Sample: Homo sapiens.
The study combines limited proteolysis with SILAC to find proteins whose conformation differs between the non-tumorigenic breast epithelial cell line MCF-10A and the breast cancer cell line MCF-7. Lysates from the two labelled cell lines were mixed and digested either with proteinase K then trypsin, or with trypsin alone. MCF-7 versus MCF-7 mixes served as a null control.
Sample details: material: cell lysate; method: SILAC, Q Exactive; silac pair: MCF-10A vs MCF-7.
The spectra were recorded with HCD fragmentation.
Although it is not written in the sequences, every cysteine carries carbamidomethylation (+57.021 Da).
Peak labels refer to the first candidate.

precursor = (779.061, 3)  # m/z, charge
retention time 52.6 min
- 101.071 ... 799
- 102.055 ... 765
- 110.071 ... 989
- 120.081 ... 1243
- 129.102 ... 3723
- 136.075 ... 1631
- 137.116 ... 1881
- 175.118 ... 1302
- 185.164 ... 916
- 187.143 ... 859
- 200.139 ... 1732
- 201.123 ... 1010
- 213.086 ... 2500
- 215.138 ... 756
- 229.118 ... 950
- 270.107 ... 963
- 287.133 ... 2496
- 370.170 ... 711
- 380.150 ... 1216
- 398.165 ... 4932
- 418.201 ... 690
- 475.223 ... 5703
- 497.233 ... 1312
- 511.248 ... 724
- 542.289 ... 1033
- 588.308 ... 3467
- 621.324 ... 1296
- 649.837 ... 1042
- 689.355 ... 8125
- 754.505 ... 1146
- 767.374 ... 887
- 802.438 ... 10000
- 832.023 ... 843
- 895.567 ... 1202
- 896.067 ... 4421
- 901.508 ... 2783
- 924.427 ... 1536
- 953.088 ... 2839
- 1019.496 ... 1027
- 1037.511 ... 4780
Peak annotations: [(175.118, "y1+ +R"), (418.201, "y3+ +NE"), (475.223, "y4+ +G"), (588.308, "y5+ +I"), (689.355, "y6+ +T"), (802.438, "y7+ +I"), (901.508, "y8+ +V"), (649.837, "y12++"), (924.427, "b8+"), (1037.511, "b9+ +L"), (767.374, "b14++"), (287.133, "y2-NH3+"), (1019.496, "b9-H2O+"), (187.143, "internal-IT-CO"), (201.123, "internal-SL"), (213.086, "internal-PD"), (215.138, "internal-IT"), (270.107, "internal-PDG"), (398.165, "internal-PDGQ"), (497.233, "internal-PDGQV"), (101.071, "imm. Q"), (102.055, "imm. E"), (136.075, "imm. Y")]
Matches:
1) SSLEKSYELPDGQVITIGNER [0.90]
Modifications: none
Formula: C100H163N27O37
Intensity explained: 69%
Measured neutral mass: 2334.161 Da
Order not fixed by the main ion series: S1-E8, P10-Q13, N19-E20